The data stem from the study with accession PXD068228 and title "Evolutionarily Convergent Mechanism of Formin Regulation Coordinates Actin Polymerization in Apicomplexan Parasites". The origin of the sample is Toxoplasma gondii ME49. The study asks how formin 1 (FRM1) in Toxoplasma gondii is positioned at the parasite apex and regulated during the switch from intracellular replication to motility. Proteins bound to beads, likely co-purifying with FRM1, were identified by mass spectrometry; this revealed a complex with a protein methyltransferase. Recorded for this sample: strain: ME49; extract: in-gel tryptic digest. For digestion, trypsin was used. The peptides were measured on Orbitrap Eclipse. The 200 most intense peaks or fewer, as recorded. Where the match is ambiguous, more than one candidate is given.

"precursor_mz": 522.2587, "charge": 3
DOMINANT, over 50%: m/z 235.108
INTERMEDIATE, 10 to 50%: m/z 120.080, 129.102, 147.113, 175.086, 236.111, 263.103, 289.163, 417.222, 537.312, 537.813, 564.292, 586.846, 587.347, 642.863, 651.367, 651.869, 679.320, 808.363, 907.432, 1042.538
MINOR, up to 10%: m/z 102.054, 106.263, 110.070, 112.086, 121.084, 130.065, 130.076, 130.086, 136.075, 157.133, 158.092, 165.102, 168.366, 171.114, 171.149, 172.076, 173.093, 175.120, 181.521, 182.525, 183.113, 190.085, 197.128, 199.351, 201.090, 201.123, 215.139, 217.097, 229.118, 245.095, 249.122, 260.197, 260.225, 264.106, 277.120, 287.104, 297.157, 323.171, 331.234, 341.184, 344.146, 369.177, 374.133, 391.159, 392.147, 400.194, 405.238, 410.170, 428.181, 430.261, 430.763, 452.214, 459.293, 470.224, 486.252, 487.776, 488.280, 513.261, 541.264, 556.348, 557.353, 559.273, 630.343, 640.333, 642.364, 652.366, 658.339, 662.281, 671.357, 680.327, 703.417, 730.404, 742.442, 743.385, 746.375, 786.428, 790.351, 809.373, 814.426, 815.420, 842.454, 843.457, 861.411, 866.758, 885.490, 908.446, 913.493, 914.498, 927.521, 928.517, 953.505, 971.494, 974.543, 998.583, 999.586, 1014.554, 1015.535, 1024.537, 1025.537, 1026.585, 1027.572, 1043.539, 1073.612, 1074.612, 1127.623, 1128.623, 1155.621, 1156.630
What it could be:
1) EGSITAVVEDFQGGR (prob. 0.99)
Elemental formula: C66H105N19O25
Calculated monoisotopic mass: 1563.7529 Da
Mass error: +0.9 ppm
Share of listed intensity explained: 23%
Bond coverage: 8 of 14
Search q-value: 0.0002
Protein: Rhoptry neck protein RON8 (RON8, S8F1T4)
Position in protein: 1600-1614
Protein's organism: Toxoplasma gondii
Neutral mass: 1563.754 Da
Order not fixed by the main ion series: E1-A6
Assignments:
- y1, 175.12
- y3, 289.16
- y4, 417.22
- y5, 564.29
- y6, 679.32
- y7, 808.36
- y8, 907.43
- b6, 559.27
- b7, 658.34
- y1-NH3, 158.09
- y4-NH3, 400.19
- y7-H2O, 790.35
- b4-H2O, 369.18
- b5-H2O, 470.22
- b6-H2O, 541.26
- b7-H2O, 640.33
- a1, 102.05
- int(VED), 344.15
- imm. R-NH3, 112.09
- imm. F, 120.08
- imm. F 13C, 121.08
- y6 13C, 680.33
- y7 13C, 809.37
Probable co-eluting peptide: DFEVVDRFPGAALK (3+, m/z 521.94): y1 147.11, y2 260.20, b2 263.10, y3 331.23, b3 392.15, y5 459.29, y6 556.35, y7 703.42, b7 861.41, y9 974.54, y10 1073.61